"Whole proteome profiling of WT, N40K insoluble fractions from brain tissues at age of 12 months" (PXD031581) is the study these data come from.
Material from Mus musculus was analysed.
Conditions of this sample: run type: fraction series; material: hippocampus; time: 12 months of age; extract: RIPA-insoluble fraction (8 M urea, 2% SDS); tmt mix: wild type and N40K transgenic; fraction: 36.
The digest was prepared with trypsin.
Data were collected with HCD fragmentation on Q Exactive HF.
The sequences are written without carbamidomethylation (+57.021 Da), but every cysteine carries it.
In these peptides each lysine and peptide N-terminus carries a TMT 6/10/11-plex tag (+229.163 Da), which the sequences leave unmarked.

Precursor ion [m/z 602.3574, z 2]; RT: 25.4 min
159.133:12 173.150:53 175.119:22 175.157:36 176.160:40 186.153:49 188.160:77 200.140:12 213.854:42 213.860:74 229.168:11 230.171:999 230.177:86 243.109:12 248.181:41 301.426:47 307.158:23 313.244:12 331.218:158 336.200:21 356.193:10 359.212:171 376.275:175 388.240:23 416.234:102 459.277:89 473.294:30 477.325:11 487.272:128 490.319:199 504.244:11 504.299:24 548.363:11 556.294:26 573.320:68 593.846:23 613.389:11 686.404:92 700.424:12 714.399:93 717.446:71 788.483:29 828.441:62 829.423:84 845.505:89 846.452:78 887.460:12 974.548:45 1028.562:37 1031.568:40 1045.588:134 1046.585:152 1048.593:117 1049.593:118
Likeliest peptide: EGANINK
Probability correct: 99%
PTMs: only the fixed ones; Chemical formula: C46[13C]8H92N12[15N]2O16; Theoretical neutral mass: 1202.7025 Da; Mass error: -1.9 ppm; Share of listed intensity explained: 61%; Cleavages seen: 5 of 6; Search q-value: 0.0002
Interpreted peaks: 376.275 (y(1)+); 490.319 (y(2)+); 717.446 (y(4)+); 788.483 (y(5)+); 845.505 (y(6)+); 359.212 (b(1)+); 416.234 (b(2)+); 487.272 (b(3)+); 714.399 (b(5)+); 828.441 (b(6)+); 473.294 (y(2)-NH3+); 700.424 (y(4)-NH3+); 331.218 (a(1)+); 388.240 (a(2)+); 459.277 (a(3)+); 686.404 (a(5)+); 593.846 (precursor-NH3++); 243.109 (int(GAN)); 356.193 (int(GANI)); 230.171 (tag ion)